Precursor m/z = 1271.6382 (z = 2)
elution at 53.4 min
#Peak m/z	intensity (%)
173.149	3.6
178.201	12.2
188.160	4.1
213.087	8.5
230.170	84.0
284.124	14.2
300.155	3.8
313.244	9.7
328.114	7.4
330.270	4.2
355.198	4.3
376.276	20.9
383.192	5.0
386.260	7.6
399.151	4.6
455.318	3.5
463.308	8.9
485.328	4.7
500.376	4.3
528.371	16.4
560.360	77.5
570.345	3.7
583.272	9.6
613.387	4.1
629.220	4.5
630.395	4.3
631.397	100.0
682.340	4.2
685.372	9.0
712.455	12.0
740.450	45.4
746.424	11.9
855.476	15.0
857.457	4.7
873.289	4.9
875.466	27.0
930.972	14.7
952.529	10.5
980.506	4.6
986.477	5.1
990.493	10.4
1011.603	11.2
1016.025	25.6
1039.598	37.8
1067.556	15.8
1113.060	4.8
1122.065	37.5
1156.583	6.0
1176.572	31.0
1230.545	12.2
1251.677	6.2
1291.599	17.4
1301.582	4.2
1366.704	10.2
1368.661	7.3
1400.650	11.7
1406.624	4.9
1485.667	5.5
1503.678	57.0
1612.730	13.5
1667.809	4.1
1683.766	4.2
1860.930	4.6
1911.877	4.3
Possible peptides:
1) IADPDAVK(tmt)PDDWDEDAPSK(tmt): 0.99
Molecular formula: C106[13C]8H174N24[15N]2O39
Error: -0.9 ppm
Explained intensity: 81%
Stretches of unproven order: I1-D3, P4-D5
Fragment matches: y1+ = 376.276; y2+ = 463.308; y3+ = 560.360; y4+ = 631.397; y5+ = 746.424; y6+ = 875.466; y7+ = 990.493; y8+ = 1176.572; y9+ = 1291.599; y10+ = 1406.624; y11+ = 1503.678; y12+ = 1860.930; y12++ = 930.972; y13++ = 980.506; y14++ = 1016.025; y16++ = 1122.065; b3+ = 300.155; b6+ = 583.272; b7+ = 682.340; b8+ = 1039.598; b10+ = 1251.677; b11+ = 1366.704; b13+ = 1667.809; b15+ = 1911.877; y4-H2O+ = 613.387; y6-H2O+ = 857.457; y11-H2O+ = 1485.667; y16-H2O++ = 1113.060; a8+ = 1011.603; internal-DP = 213.087; internal-ADP = 284.124; internal-DPD = 328.114; internal-PDAV = 383.192; internal-ADPD = 399.151; internal-K(tmt)P = 455.318; internal-AVK(tmt) = 528.371; internal-K(tmt)PD = 570.345; internal-PDDWD = 629.220; internal-K(tmt)PDD = 685.372; internal-PDAVK(tmt) = 740.450; cleaved tag = 230.170

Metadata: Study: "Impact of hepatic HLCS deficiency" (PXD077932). Sample organism: Mus musculus. Cleaved with trypsin. Peptides were fragmented with HCD and the spectra were recorded on Orbitrap Fusion Lumos.